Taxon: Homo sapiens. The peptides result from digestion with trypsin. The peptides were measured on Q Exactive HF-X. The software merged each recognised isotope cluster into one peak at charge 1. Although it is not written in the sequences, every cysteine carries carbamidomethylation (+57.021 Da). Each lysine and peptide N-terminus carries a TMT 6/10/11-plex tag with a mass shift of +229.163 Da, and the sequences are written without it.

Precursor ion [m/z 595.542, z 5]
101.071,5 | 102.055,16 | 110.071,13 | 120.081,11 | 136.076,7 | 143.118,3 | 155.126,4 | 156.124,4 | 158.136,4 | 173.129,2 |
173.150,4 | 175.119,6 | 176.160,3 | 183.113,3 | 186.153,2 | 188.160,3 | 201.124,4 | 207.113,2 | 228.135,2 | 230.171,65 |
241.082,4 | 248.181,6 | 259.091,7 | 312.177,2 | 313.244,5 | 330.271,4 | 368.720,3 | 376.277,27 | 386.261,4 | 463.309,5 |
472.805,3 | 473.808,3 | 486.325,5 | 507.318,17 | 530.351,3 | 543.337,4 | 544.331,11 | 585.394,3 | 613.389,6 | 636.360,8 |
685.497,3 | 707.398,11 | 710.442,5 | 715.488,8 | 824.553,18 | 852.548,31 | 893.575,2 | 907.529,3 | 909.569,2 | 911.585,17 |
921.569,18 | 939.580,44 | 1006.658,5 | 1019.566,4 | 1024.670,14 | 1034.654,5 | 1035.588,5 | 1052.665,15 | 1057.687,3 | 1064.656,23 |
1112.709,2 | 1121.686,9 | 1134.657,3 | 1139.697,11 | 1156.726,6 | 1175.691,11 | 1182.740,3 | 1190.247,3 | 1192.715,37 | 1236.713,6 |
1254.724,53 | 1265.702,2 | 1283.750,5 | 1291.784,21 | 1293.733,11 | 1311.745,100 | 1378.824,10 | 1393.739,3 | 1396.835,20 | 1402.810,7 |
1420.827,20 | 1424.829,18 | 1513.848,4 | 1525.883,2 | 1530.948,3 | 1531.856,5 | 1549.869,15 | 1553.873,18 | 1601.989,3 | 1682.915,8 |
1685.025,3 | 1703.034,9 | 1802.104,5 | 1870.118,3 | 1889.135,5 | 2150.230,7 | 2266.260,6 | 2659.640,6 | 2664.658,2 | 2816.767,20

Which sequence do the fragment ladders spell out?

The precursor m/z of 595.542 at charge 5+ translates to a neutral mass of 2972.674 Da.

y ions in order from the C-terminus, measured from water plus a proton (19.018):
y1 376.277: +357.259 = K(+229.16)
y2 507.318: +131.041 = M
y3 636.360: +129.042 = E
y4 707.398: +71.038 = A
y5 1064.656: +357.258 = K(+229.16)
y6 1192.715: +128.059 = Q
y7 1291.784: +99.069 = V
y8 1420.827: +129.043 = E
y9 1549.869: +129.042 = E
MH+ exceeds the last y ion by 1423.81, corresponding to residues not identified by this step

b series | from N-terminus | start H+ (1.007):
b? 715.488: +714.481 = perhaps K(+229.16) + Q, after taking off the terminal +229.16 (order unknown)
b? 852.548: +137.060 = H
b? 939.580: +87.032 = S
b? 1052.665: +113.085 = L/I
b? 1139.697: +87.032 = S
b? 1254.724: +115.027 = D
b? 1311.745: +57.021 = G
b? 1424.829: +113.084 = L/I
b? 1553.873: +129.044 = E
b? 1682.915: +129.042 = E

Partial sequence: [714.481]HSLSDGLEEVQKAEMK. L stands for leucine or isoleucine, which have the same mass.

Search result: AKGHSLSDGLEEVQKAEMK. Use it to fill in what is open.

714.481 = (tmt)-AK(tmt)G (calculated 714.479)
Total: 2972.678 Da calculated, 2972.674 Da from the precursor.

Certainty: almost certain, 99%
Annotation:
  1311.745 b9
  230.171 cleaved tag
  1254.724 b8
  939.580 b5
  1192.715 y6
  852.548 b4
  376.277 y1
  1064.656 y5
  1291.784 y7
  1396.835 a10
  1420.827 y8
  1424.829 b10
  824.553 a4
  1553.873 b11
  921.569 b5-H2O
  507.318 y2
  911.585 a5
  102.055 immonium E
  1549.869 y9
  1052.665 b6
  1024.670 a6
  110.071 immonium H
  707.398 y4
  1175.691 y6-NH3
  1139.697 b7
  1293.733 b9-H2O
  1121.686 b7-H2O
  1682.915 b12
  715.488 b3
  636.360 y3
  1402.810 y8-H2O
  259.091 int(EE)
  1236.713 b8-H2O
  1531.856 y9-H2O
  1283.750 a9
  101.071 immonium Q
  1034.654 b6-H2O
  486.325 int(QK)
  241.082 int(EE-H2O)
  201.124 int(SL)
  585.394 int(VQK)
  183.113 int(SL-H2O)
  1525.883 a11
  228.135 int(VQ)
  173.129 int(SL-CO)